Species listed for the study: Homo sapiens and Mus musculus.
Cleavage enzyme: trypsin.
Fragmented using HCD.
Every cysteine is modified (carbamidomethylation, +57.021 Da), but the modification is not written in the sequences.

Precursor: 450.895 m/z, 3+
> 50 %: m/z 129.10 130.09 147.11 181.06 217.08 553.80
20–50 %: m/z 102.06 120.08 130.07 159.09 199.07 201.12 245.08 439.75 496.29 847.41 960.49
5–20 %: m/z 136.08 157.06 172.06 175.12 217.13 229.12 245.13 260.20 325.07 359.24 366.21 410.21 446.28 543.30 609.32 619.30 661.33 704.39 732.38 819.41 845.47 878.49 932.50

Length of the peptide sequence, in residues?
Residue count: 10.

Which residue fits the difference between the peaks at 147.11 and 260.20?
The residue mass of leucine or isoleucine (L/I) is 113.08, which matches the gap of 113.09.

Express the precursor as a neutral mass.
The neutral mass is 1349.663 Da, from (m/z − 1.00728) × 3.

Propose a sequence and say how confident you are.
DEDLFREWLK, very strong

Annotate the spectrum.
102.06 (imm E), 120.08 (imm F), 129.10 (y1-H2O), 130.09 (y1-NH3), 147.11 (y1), 159.09 (imm W), 201.12 (internal DL-CO), 217.08 (a2), 229.12 (internal DL), 245.08 (b2), 260.20 (y2), 366.21 (y5^2), 439.75 (y6^2), 446.28 (y3), 496.29 (y7^2), 553.80 (y8^2), 609.32 (y9-H2O^2), 619.30 (internal FREW), 878.49 (y6)

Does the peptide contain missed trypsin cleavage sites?
Total missed: 1 (after R6).

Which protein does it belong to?
Barrier-to-autointegration factor (BANF1, O75531, Homo sapiens), residues 55 to 64; number of other genes with the same peptide: 1.

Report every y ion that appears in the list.
y1, y2, y3, y5, y6, y7 and y8.